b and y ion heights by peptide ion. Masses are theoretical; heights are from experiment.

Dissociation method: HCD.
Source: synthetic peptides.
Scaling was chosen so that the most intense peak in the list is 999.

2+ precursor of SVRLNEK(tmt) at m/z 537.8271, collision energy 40
187.108 | 639 "b2"
343.209 | 490 "b3"
376.276 | 799 "y1"
444.777 | 110 "y5^2+"
456.293 | 60 "b4"
494.311 | 70 "y6^2+"
505.318 | 470 "y2"
570.336 | 120 "b5"
619.361 | 999 "y3"
699.378 | 270 "b6"
732.445 | 749 "y4"

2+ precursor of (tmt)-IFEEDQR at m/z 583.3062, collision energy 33
175.119 | 160 "y1"
303.178 | 999 "y2"
343.254 | 200 "b1"
418.204 | 70 "y3"
490.323 | 70 "b2"
547.247 | 70 "y4"
619.365 | 130 "b3"
676.290 | 30 "y5"
748.408 | 110 "b4"
823.358 | 140 "y6"
863.435 | 539 "b5"
991.493 | 50 "b6"

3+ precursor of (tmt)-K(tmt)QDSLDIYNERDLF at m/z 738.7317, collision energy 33
166.086 | 40 "y1"
279.170 | 20 "y2"
294.218 | 70 "b1^2+"
358.247 | 50 "b2^2+"
415.760 | 949 "b3^2+"
459.276 | 170 "b4^2+"
515.818 | 90 "b5^2+"
550.298 | 90 "y4"
573.332 | 999 "b6^2+"
587.428 | 20 "b1"
629.874 | 260 "b7^2+"
679.341 | 30 "y5"
711.406 | 120 "b8^2+"
768.427 | 90 "b9^2+"
793.384 | 70 "y6"
830.514 | 10 "b3"
832.948 | 60 "b10^2+"
956.447 | 110 "y7"
1069.531 | 190 "y8"
1145.657 | 20 "b6"
1184.558 | 60 "y9"
1297.642 | 20 "y10"
1384.674 | 80 "y11"

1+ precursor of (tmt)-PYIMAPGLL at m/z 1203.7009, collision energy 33
399.260 | 40 "y4"
490.286 | 380 "b2"
603.370 | 539 "b3"
734.411 | 999 "b4"
805.448 | 839 "b5"
959.522 | 90 "b7"
1072.606 | 90 "b8"

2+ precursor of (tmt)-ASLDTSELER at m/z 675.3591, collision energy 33
175.119 | 669 "y1"
301.207 | 300 "b1"
304.162 | 30 "y2"
388.239 | 150 "b2"
417.246 | 320 "y3"
501.323 | 140 "b3"
616.350 | 849 "b4"
717.398 | 110 "b5"
734.368 | 999 "y6"
804.430 | 200 "b6"
849.395 | 120 "y7"
933.473 | 749 "b7"
962.479 | 130 "y8"
1046.557 | 250 "b8"
1049.511 | 350 "y9"
1175.599 | 370 "b9"

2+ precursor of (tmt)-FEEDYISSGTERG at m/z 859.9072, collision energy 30
232.140 | 290 "y2"
361.183 | 40 "y3"
377.239 | 320 "b1"
506.281 | 320 "b2"
519.252 | 70 "y5"
606.284 | 90 "y6"
635.324 | 190 "b3"
693.316 | 190 "y7"
750.351 | 999 "b4"
806.400 | 130 "y8"
822.391 | 320 "b12^2+"
913.414 | 270 "b5"
969.464 | 749 "y9"
1026.498 | 250 "b6"
1084.491 | 140 "y10"
1113.530 | 110 "b7"
1200.562 | 50 "b8"
1213.533 | 170 "y11"
1257.584 | 40 "b9"
1342.576 | 170 "y12"
1358.631 | 30 "b10"
1487.674 | 60 "b11"

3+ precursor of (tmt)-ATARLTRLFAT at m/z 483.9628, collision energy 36
120.066 | 999 "y1"
191.103 | 315 "y2"
301.207 | 315 "b1"
315.200 | 789 "b4^2+"
371.742 | 105 "b5^2+"
402.255 | 315 "b2"
422.266 | 158 "b6^2+"
473.292 | 315 "b3"
489.298 | 53 "y8^2+"
500.317 | 105 "b7^2+"
524.817 | 105 "y9^2+"
575.341 | 105 "y10^2+"
607.356 | 158 "y5"
630.393 | 105 "b9^2+"
708.404 | 158 "y6"
821.488 | 210 "y7"

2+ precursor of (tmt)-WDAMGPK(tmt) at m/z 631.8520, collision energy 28
376.276 | 90 "y1"
416.250 | 380 "b1"
473.328 | 280 "y2"
530.350 | 509 "y3"
531.276 | 999 "b2"
602.314 | 310 "b3"
661.390 | 260 "y4"
732.428 | 779 "y5"
733.354 | 220 "b4"
790.376 | 180 "b5"
847.455 | 330 "y6"

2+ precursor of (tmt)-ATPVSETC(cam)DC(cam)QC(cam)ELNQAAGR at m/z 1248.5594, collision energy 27
175.119 | 70 "y1"
232.140 | 160 "y2"
301.207 | 320 "b1"
303.178 | 150 "y3"
374.215 | 140 "y4"
402.255 | 999 "b2"
502.273 | 110 "y5"
598.376 | 350 "b4"
616.316 | 150 "y6"
685.408 | 140 "b5"
729.400 | 180 "y7"
814.451 | 250 "b6"
858.443 | 60 "y8"
915.498 | 90 "b7"
1018.473 | 70 "y9"
1047.936 | 220 "y18^2+"
1075.529 | 60 "b8"
1098.459 | 160 "y19^2+"
1146.532 | 40 "y10"
1190.556 | 519 "b9"
1306.563 | 440 "y11"
1421.590 | 50 "y12"
1478.645 | 40 "b11"
1581.620 | 50 "y13"
1682.668 | 70 "y14"
1767.719 | 20 "b13"
1898.743 | 30 "y16"

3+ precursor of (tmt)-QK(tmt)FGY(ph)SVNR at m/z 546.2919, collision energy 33
120.081 | 100 "F immonium"
175.119 | 949 "y1"
289.162 | 280 "y2"
358.247 | 380 "b2^2+"
431.781 | 250 "b3^2+"
460.292 | 210 "b4^2+"
581.807 | 230 "b5^2+"
625.323 | 420 "b6^2+"
640.323 | 370 "y8^2+"
674.857 | 579 "b7^2+"
731.878 | 999 "b8^2+"
775.313 | 150 "y6"
922.382 | 170 "y7"

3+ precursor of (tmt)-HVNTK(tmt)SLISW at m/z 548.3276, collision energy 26
205.097 | 160 "y1"
290.674 | 20 "b3^2+"
292.129 | 390 "y2"
367.229 | 20 "b1"
405.213 | 20 "y3"
466.298 | 20 "b2"
519.827 | 110 "b5^2+"
563.343 | 130 "b6^2+"
619.885 | 669 "b7^2+"
676.427 | 999 "b8^2+"
719.943 | 390 "b9^2+"

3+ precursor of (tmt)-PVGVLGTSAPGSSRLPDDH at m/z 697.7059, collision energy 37
156.077 | 370 "y1"
271.104 | 230 "y2"
426.291 | 100 "b2"
483.183 | 110 "y4"
483.313 | 300 "b3"
540.757 | 539 "y10^2+"
576.276 | 70 "y11^2+"
582.381 | 999 "b4"
596.267 | 30 "y5"
695.465 | 490 "b5"
748.425 | 70 "b14^2+"
752.369 | 30 "y6"
752.487 | 330 "b6"
804.967 | 40 "b15^2+"
839.401 | 50 "y7"
853.534 | 130 "b7"
911.007 | 110 "b17^2+"
926.433 | 210 "y8"
940.567 | 160 "b8"
968.521 | 180 "b18^2+"
1011.604 | 90 "b9"
1080.507 | 539 "y10"
1151.544 | 40 "y11"
1238.576 | 40 "y12"